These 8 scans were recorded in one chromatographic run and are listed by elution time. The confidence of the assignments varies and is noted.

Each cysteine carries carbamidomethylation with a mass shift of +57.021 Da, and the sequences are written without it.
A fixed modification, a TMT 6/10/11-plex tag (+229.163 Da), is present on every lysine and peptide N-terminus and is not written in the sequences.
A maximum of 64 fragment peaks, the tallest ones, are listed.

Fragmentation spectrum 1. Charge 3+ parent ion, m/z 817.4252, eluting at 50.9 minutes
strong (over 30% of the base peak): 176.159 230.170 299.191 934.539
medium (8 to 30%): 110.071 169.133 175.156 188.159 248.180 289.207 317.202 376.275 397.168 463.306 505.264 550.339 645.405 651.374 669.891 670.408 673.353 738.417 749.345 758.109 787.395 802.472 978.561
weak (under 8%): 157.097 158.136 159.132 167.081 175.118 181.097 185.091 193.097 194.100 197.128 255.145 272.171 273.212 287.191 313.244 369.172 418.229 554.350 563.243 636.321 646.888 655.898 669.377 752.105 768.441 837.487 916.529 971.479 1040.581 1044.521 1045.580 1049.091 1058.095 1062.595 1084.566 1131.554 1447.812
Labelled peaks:
- 230.170: tag ion
- 369.172: a1
- 376.275: y1
- 397.168: b1
- 463.306: y2
- 550.339: y3
- 563.243: b3-H2O
- 670.408: int(PSKQ)
- 738.417: y5
- 749.345: b5-H3PO4
- 802.472: y11 2+
- 837.487: y6
- 916.529: y7-H2O
- 934.539: y7
- 978.561: y15-H3PO4 2+
- 1045.580: y8-NH3
- 1062.595: y8
Top candidate: S(+79.97)PSVS(+79.97)PSKQPVSTSSK 55%; else S(+79.97)PS(+79.97)VSPSKQPVSTSSK 40%
Too few site-determining ions to place the modification firmly.

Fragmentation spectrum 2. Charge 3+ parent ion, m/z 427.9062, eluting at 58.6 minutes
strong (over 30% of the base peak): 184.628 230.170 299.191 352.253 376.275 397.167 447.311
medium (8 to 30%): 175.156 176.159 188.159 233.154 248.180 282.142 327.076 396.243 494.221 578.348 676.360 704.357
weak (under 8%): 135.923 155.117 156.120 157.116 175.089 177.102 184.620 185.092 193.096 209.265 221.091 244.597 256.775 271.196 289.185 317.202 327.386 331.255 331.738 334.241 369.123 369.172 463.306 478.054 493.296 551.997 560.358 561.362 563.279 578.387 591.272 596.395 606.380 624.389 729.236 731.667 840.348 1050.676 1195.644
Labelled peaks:
- 230.170: tag ion
- 369.172: a1
- 376.275: y1
- 396.243: b2-H3PO4
- 397.167: b1
- 447.311: y2
- 493.296: b3-H3PO4
- 494.221: b2
- 563.279: a3
- 578.348: y3
- 591.272: b3
- 606.380: b4-H3PO4
- 676.360: a4
- 704.357: b4
Top candidate: S(+79.97)PPLMAK 99%

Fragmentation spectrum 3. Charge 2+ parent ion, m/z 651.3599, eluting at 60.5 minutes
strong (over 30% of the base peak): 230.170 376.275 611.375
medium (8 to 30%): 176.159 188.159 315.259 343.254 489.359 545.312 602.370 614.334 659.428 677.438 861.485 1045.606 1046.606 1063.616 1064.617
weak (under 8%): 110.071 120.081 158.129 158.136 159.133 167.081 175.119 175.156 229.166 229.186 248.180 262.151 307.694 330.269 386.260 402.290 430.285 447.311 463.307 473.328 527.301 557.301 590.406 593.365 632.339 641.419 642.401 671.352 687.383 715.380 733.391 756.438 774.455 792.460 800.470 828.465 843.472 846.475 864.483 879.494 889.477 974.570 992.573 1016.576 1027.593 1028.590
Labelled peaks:
- 230.170: tag ion
- 315.259: a1
- 343.254: b1
- 376.275: y1
- 402.290: a2
- 430.285: b2
- 489.359: y2
- 527.301: b3-H2O
- 545.312: b3
- 590.406: y3
- 602.370: precursor-H3PO4 2+
- 614.334: b4-H3PO4
- 659.428: y4-H3PO4
- 715.380: b5-H3PO4
- 774.455: y5-H3PO4
- 828.465: b6-H3PO4
- 861.485: y6-H3PO4
Top candidate: ISDS(+79.97)TLK 90%; else ISDST(+79.97)LK 5%
Too few site-determining ions to place the modification firmly.

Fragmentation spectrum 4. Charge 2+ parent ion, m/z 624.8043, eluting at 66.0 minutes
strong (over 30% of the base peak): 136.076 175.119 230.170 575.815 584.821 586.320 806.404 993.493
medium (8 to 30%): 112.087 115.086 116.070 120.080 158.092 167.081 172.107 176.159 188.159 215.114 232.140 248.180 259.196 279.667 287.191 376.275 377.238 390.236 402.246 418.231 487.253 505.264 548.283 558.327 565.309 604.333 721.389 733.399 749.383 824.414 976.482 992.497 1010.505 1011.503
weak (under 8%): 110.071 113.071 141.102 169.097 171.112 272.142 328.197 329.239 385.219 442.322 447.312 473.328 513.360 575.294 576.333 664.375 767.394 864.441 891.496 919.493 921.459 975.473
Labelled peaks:
- 112.087: R-NH3 immonium
- 136.076: Y immonium
- 158.092: y1-NH3
- 171.112: int(GL)
- 175.119: y1
- 215.114: y2-NH3
- 230.170: tag ion
- 232.140: y2
- 259.196: a1
- 287.191: b1
- 328.197: y3-NH3
- 385.219: y4-NH3
- 390.236: a2
- 402.246: y4
- 418.231: b2
- 487.253: b3-H3PO4
- 548.283: y5-NH3
- 565.309: y5
- 575.815: precursor-H3PO4 2+
- 586.320: b4-H3PO4
- 664.375: y6
- 733.399: y7-H3PO4
- 749.383: b5-H3PO4
- 806.404: b6-H3PO4
- 864.441: y8-H3PO4
- 919.493: b7-H3PO4
Top candidate: GMS(+79.97)VYGLGR 99%

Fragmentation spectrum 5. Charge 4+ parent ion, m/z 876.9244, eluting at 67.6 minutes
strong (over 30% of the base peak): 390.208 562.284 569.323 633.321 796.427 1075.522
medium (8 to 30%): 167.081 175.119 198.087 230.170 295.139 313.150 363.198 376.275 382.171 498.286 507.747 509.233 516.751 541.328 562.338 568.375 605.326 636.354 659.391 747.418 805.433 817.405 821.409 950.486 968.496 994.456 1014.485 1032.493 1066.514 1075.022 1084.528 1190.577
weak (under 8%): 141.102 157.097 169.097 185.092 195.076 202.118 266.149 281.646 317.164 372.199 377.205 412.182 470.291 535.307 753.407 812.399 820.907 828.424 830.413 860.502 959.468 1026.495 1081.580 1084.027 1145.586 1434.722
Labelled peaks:
- 175.119: y1
- 230.170: tag ion
- 266.149: int(PPA)
- 295.139: int(PSQ-H2O)
- 313.150: int(PSQ)
- 372.199: y3-H2O
- 377.205: b1
- 390.208: y3
- 412.182: int(PAQD)
- 498.286: b3-CH4SO
- 509.233: int(PPAQD)
- 562.284: b3
- 569.323: b4-CH4SO
- 605.326: a4
- 633.321: b4
- 753.407: b6-CH4SO
- 817.405: b6
- 820.907: y15-H3PO4 2+
- 821.409: y15-H3PO4 2+ 13C
- 968.496: b8-CH4SO
- 994.456: y9
- 1014.485: b8-H2O
- 1026.495: y19-H3PO4 2+
- 1032.493: b8
- 1075.022: y20-H3PO4 2+
- 1075.522: y10-H2O
- 1081.580: b9-CH4SO
- 1145.586: b9
- 1190.577: y11
Top candidate: M(+15.99)GQAPSQSLLPPAQDQPRS(+79.97)PVPSAFSDQSR 90%

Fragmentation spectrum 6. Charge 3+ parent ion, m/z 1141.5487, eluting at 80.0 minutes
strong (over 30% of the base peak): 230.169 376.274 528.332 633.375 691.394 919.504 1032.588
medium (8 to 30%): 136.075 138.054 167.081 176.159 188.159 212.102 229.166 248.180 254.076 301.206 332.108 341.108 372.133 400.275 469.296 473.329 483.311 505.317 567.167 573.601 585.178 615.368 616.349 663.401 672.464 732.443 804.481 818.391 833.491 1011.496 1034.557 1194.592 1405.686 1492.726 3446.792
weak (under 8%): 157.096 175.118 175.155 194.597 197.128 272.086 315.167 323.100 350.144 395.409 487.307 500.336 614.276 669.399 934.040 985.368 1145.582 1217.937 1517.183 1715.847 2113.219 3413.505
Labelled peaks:
- 136.075: Y immonium
- 212.102: int(PN)
- 230.169: tag ion
- 315.167: int(NTV)
- 332.108: int(DSE)
- 372.133: int(PNC)
- 376.274: y1
- 400.275: b2
- 487.307: y2-H2O
- 500.336: a3
- 505.317: y2
- 528.332: b3
- 615.368: y3-H2O
- 616.349: y3-NH3
- 633.375: y3
- 663.401: a4
- 691.394: b4
- 732.443: y4
- 804.481: b5
- 833.491: y5
- 919.504: b6
- 1032.588: b7
- 1034.557: y7
- 1194.592: y8
- 1405.686: y10
- 1492.726: y11
Top candidate: GIQYIDLSS(+79.97)DSEDVVSPNCSNTVQEK 40%; else GIQYIDLS(+79.97)SDSEDVVSPNCSNTVQEK 25%; else GIQYIDLSSDS(+79.97)EDVVSPNCSNTVQEK 20%; else GIQYIDLSSDSEDVVS(+79.97)PNCSNTVQEK 5%
Too few site-determining ions to place the modification firmly.

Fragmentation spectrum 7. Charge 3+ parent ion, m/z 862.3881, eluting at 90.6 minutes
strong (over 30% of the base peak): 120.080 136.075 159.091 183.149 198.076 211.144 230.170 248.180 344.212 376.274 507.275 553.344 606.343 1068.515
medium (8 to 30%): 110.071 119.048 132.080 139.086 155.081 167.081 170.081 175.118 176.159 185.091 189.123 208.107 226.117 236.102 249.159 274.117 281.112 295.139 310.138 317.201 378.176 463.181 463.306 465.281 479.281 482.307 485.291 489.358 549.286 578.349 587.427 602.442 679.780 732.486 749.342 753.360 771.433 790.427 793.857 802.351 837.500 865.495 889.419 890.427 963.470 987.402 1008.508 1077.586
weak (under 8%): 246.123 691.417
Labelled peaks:
- 136.075: Y immonium
- 159.091: W immonium
- 189.123: y2
- 230.170: tag ion
- 344.212: b1
- 463.181: int(PSYD)
- 479.281: a2
- 507.275: b2
- 578.349: a3
- 606.343: b3
- 753.360: y6
- 790.427: b5
- 1068.515: b7
Top candidate: NYVPSYDPSS(+79.97)PQTSQSWYLG 55%; else NYVPSYDPS(+79.97)SPQTSQSWYLG 10%; else NYVPSYDPSSPQTS(+79.97)QSWYLG 5%; else NYVPSYDPSSPQTSQS(+79.97)WYLG 5%; else another sequence or form 25%
Too few site-determining ions to place the modification firmly.

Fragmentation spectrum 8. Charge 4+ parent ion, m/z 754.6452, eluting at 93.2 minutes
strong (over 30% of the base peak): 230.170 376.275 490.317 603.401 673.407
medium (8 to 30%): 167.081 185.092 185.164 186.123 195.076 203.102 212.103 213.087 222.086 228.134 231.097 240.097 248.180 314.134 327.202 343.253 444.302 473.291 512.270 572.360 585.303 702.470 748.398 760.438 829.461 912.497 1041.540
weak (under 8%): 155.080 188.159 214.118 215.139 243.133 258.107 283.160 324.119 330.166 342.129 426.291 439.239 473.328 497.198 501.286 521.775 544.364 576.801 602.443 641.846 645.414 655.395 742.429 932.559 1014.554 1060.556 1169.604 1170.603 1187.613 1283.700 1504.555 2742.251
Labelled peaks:
- 186.123: int(NV-CO)
- 203.102: int(TE-CO)
- 213.087: int(TE-H2O)
- 214.118: int(NV)
- 215.139: int(LE-CO)
- 228.134: int(LN)
- 230.170: tag ion
- 231.097: int(TE)
- 240.097: int(EQ-H2O)
- 243.133: int(LE)
- 258.107: int(EQ)
- 327.202: int(LNV)
- 330.166: int(TEV)
- 343.253: b1
- 376.275: y1
- 426.291: b2-H2O
- 444.302: b2
- 473.291: y2-NH3
- 490.317: y2
- 544.364: a3
- 572.360: b3
- 603.401: y3
- 645.414: a4
- 655.395: b4-H2O
- 673.407: b4
- 702.470: y4
- 742.429: b5-H2O
- 760.438: b5
- 829.461: b6-H3PO4
- 932.559: y6
- 1187.613: b9-H3PO4
Top candidate: LTQTSS(+79.97)TEQLNVLETETEVLNK 60%; else LTQTSST(+79.97)EQLNVLETETEVLNK 35%
Too few site-determining ions to place the modification firmly.

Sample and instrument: The material is from Homo sapiens. Recorded for this sample: strain: KKU-100; material: biliary tract cancer cells; extract: IMAC phosphopeptide enrichment. Enzyme: trypsin. Analysis was carried out on Q Exactive.